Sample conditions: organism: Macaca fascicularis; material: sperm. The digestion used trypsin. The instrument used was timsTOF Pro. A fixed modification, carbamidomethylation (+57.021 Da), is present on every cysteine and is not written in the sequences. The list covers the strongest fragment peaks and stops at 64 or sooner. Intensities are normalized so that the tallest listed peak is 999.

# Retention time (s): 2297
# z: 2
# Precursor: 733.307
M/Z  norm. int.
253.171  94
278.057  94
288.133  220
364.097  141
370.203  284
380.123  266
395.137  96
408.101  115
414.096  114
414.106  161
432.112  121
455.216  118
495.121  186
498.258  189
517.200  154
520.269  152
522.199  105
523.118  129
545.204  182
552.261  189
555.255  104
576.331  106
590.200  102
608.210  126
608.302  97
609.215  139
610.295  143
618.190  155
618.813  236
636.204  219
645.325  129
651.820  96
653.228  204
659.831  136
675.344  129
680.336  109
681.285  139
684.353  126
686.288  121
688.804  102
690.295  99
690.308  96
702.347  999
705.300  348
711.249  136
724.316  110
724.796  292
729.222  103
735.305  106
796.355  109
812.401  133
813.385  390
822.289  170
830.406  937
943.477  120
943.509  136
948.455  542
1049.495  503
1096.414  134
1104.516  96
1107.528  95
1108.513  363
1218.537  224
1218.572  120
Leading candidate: SCDCLQGFQLTH [near certain, 99%]
Modifications: only the fixed ones; Formula: C60H92N18O21S2; Monoisotopic mass: 1464.6126 Da; Intensity explained: 41%; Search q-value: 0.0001
What each peak is:
* 370.203 = y3
* 498.258 = y4
* 645.325 = y5
* 702.347 = y6
* 830.406 = y7
* 943.477 = y8
* 552.261 = y9++
* 1218.537 = y10
* 523.118 = b4
* 636.204 = b5
* 1096.414 = b9
* 812.401 = y7-H2O
* 813.385 = y7-NH3
* 681.285 = y11-NH3++
* 618.190 = b5-H2O
* 608.210 = a5
* 724.796 = prec-NH3++
* 517.200 = internal DCLQ